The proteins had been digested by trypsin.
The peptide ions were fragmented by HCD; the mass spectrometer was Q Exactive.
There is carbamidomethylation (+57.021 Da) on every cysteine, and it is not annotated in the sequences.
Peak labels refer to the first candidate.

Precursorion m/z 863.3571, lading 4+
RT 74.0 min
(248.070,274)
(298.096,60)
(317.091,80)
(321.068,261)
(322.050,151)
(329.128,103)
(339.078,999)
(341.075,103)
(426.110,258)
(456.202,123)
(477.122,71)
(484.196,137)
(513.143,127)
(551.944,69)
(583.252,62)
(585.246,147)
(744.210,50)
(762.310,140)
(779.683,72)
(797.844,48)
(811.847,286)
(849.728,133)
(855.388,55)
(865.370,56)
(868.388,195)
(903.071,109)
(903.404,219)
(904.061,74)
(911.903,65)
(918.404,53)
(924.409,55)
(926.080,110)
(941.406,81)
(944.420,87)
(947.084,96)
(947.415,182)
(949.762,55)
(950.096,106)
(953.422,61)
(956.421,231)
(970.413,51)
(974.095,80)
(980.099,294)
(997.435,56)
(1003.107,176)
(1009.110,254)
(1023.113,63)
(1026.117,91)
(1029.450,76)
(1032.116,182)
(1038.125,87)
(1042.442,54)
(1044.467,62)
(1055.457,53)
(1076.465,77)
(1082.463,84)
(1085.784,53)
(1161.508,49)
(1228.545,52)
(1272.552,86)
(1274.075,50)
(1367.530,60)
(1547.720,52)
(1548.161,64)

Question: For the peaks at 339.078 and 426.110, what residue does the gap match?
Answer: The residue mass of serine (S) is 87.032, which matches the gap of 87.032.

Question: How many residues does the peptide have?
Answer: Number of residues: 28.

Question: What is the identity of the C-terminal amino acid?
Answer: Cysteine, C.

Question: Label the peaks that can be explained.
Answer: y2 (339.078); y3 (426.110); y4 (513.143); y6 (744.210); y11 (1367.530); b4 (484.196); b5 (585.246); b9(2+) (583.252); b12(2+) (762.310); b13(2+) (811.847); b14(2+) (868.388); b15(2+) (911.903); b17(2+) (1042.442); b19(3+) (779.683); b21(3+) (849.728); b22(3+) (903.071); b23(3+) (956.421); b24(3+) (980.099); b25(3+) (1009.110); y2-18 (321.068); b3-18 (329.128); b16-18(2+) (953.422); b18-17(2+) (1082.463); b26-17(2+) (1548.161); a4 (456.202); internal-SC (248.070); internal-CH (298.096); b22(3+) 13C (903.404)

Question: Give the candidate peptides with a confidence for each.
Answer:
- VSCHTTCYRPTCVISTCPRPLCCASSCC (99%)

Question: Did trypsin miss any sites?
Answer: Count: 0.

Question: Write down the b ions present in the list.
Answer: b4, b5, b9, b12, b13, b14, b15, b17, b19, b21, b22, b23, b24 and b25.